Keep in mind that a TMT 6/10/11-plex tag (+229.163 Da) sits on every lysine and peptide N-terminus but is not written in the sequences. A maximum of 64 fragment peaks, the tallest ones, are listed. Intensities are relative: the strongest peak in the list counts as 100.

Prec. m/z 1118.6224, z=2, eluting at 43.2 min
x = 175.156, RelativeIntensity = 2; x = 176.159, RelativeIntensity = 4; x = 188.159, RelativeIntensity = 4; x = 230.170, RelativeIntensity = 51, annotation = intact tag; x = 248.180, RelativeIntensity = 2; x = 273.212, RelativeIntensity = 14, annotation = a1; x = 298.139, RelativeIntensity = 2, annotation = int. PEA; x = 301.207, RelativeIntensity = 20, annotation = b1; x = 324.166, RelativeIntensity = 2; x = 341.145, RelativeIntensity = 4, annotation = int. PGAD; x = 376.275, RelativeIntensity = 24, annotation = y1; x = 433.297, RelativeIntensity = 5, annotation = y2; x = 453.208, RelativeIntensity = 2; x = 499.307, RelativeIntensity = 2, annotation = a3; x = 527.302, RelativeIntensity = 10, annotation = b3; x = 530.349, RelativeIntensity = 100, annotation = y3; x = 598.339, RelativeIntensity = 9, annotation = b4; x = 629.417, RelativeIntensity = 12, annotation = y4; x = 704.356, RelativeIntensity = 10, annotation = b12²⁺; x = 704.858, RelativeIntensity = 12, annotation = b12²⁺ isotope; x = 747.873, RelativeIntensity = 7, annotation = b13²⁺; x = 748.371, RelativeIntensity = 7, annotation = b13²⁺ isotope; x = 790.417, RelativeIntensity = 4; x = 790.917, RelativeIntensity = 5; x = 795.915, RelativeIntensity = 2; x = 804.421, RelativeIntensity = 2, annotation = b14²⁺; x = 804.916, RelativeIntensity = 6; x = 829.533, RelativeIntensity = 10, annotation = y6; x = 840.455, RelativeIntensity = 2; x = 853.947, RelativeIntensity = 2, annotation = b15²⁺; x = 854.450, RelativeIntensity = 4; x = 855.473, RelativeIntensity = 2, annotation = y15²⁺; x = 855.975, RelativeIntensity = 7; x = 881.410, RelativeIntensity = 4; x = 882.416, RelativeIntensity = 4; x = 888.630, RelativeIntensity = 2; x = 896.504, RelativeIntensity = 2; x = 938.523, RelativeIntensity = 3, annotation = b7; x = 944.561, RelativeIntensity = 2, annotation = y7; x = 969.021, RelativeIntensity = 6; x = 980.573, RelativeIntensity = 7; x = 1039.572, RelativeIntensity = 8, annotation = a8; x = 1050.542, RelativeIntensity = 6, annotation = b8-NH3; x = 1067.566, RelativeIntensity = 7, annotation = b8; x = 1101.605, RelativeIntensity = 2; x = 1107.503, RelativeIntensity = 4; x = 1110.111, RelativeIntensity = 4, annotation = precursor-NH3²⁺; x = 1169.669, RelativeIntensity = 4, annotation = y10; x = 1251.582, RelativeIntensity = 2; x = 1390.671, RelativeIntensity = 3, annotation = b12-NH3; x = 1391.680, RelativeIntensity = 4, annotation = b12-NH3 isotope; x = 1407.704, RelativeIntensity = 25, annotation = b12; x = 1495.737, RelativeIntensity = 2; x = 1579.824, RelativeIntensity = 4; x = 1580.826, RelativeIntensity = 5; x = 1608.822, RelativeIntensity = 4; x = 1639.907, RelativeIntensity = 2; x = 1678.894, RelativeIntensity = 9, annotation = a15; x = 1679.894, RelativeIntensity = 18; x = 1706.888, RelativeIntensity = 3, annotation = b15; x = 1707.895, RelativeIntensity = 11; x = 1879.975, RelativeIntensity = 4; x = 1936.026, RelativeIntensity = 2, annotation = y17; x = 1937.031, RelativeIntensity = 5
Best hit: APEAPSREPGADSIVPGK (prob. 99%)
Molecular formula: C92[13C]8H164N24[15N]2O31
Precursor error: +1.7 ppm
Matched intensity: 75%
Bonds covered: 12 of 17
Source protein: Charged multivesicular body protein 5 (Vps60, Q9VVI9)
Location: 189-206
Species: Drosophila melanogaster
Order not shown by the fragments: P2-E3, P5-R7, P9-A11

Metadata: The origin of the sample is Drosophila melanogaster. Conditions of this sample: run type: fraction series; strain: w1118; material: thorax (skeletal muscle), male; mixed conditions: age 1 week and 8 weeks; fraction: 11. For digestion, trypsin was used. Mass spectrometer: Orbitrap Fusion. Fragmentation method: HCD.